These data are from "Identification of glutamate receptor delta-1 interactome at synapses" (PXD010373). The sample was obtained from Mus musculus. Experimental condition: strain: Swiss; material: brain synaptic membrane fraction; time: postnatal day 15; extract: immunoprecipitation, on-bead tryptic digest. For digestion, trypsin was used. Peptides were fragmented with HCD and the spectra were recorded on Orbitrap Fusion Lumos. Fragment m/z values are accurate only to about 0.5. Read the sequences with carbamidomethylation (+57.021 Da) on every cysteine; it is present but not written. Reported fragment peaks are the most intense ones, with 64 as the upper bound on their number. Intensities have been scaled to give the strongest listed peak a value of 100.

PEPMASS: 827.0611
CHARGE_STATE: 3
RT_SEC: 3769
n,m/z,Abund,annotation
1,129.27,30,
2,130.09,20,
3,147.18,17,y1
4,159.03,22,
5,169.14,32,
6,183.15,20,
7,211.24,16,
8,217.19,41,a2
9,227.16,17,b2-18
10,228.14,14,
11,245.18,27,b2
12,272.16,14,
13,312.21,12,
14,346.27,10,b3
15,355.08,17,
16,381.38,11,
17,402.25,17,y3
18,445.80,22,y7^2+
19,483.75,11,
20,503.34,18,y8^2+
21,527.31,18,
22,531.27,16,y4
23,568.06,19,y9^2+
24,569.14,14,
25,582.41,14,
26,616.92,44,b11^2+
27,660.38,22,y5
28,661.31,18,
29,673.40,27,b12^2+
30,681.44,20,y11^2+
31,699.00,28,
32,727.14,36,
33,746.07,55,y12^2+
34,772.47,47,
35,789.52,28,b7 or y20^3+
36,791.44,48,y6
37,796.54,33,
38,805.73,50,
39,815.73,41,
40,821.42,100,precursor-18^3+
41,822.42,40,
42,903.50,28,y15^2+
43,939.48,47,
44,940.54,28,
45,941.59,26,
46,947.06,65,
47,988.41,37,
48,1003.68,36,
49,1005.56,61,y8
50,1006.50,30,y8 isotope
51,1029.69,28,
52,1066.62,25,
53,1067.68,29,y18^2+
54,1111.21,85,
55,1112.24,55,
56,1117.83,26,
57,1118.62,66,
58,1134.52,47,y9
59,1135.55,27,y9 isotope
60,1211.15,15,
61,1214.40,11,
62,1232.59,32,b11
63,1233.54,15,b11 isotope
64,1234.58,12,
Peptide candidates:
#1 LMTEKADAEENLEDVMEEVRK (0.99)
Modified residues: none
Molecular formula: C102H171N27O40S2
Matched intensity: 42%
Bonds covered: 14 of 20
Protein: G-protein coupled receptor-associated protein LMBRD2 (Lmbrd2, Q8C561)
Measured neutral mass: 2478.161 Da